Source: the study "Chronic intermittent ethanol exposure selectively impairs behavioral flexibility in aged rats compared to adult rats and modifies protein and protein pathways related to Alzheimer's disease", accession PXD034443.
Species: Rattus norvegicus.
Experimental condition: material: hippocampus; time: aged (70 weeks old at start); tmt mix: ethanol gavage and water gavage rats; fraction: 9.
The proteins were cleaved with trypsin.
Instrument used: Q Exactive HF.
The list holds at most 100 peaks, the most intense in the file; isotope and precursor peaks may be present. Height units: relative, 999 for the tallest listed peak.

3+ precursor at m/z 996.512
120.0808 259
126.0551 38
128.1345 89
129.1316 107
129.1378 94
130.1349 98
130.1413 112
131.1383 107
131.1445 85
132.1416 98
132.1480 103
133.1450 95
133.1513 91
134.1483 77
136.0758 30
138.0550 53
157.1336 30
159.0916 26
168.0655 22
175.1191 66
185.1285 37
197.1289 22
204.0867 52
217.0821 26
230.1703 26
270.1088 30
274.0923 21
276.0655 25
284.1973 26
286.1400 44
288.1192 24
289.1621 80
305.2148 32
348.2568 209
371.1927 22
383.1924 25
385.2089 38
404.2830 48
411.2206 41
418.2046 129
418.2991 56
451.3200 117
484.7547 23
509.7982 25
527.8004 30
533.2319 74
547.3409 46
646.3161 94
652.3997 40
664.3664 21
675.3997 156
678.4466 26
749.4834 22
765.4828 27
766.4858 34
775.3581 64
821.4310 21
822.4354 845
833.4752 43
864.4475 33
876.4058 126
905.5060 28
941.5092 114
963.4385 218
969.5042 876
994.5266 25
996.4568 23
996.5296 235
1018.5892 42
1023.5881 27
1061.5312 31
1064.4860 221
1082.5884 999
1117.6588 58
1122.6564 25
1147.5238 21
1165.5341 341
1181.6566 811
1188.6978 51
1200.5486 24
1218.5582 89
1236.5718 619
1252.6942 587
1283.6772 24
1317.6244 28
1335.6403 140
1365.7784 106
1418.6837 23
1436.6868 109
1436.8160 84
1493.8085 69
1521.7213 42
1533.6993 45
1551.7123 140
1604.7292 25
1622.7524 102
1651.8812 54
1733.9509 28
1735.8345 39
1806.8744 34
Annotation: y1 +R at 175.12; y2 +N at 289.16; y3 +E at 418.20; y4 +D at 533.23; y5 +L at 646.32; y6 +E at 775.36; y7 +T at 876.41; y8 +S at 963.44; y9 +T at 1064.49; y10 +T at 1165.53; y11 +A at 1236.57; y12 +V at 1335.64; y13 +T at 1436.69; y14 +D at 1551.71; y15 +A at 1622.75; y16 +L at 1735.83; y17 +A at 1806.87; b1 +[+304.2071]-L at 418.30; b2 +E at 547.34; b3 +Q at 675.40; b4 +M[+15.9949] at 822.44; b5 +F at 969.50; b6 +L at 1082.59; b7 +V at 1181.66; b8 +A at 1252.69; b9 +L at 1365.78; b10 +A at 1436.82; y10-H2O at 1147.52; y11-H2O at 1218.56; y12-H2O at 1317.62; y13-H2O at 1418.68; y14-H2O at 1533.70; y15-H2O at 1604.73; b5-CH4SO at 905.51; b6-CH4SO at 1018.59; b7-CH4SO at 1117.66; b8-CH4SO at 1188.70; b13-H2O at 1733.95; a5 at 941.51; int. AL-CO at 157.13; int. AL at 185.13; int. DT at 217.08; int. ADT-H2O at 270.11; int. LVA at 284.20; int. ADT at 288.12; int. ALAD at 371.19; Imm-F at 120.08; intact tag at 305.21; reporter at 128.13; reporter at 129.13; reporter at 129.14; reporter at 130.13; reporter at 130.14; reporter at 131.14; reporter at 131.14; reporter at 132.14; reporter at 132.15; reporter at 133.15; reporter at 133.15; reporter at 134.15
Match: [+304.2071]-LEQM[+15.9949]FLVALADTVATTSTELDENR (high)
Mods: a TMTpro tag on the N-terminus and oxidation on M4
Calculated monoisotopic mass: 2986.5130 Da
Bond coverage: 23 of 23
Taxon: Rattus norvegicus
Measured neutral mass: 2986.514 Da
Residues the ladder does not order: none